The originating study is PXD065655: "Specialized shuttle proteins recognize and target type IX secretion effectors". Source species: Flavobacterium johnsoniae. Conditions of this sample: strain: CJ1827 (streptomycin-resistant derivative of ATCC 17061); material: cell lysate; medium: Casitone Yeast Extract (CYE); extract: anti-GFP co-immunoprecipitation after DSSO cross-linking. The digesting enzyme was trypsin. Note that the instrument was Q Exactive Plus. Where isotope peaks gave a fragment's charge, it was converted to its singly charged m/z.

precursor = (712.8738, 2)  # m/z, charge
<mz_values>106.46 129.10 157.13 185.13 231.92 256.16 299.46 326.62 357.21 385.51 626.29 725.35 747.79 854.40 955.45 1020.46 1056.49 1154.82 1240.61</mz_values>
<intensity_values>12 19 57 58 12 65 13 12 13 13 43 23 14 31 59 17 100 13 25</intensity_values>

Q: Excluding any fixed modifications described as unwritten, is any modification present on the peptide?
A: No, nothing to report.

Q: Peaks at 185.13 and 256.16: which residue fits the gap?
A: The residue mass of alanine (A) is 71.04, which matches the gap of 71.03.

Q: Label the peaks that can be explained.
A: 626.29 is y5, 725.35 is y6, 854.40 is y7, 955.45 is y8, 1056.49 is y9, 1240.61 is y11, 185.13 is b2, 256.16 is b3, 157.13 is a2

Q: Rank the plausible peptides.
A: AIALTTEVYSNSR
ID confidence: 99%

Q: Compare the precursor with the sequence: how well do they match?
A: The theoretical value, m/z 712.8726, yields a relative error of +1.6 ppm.

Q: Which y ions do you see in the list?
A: y5, y6, y7, y8, y9 and y11.

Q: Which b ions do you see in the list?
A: b2 and b3.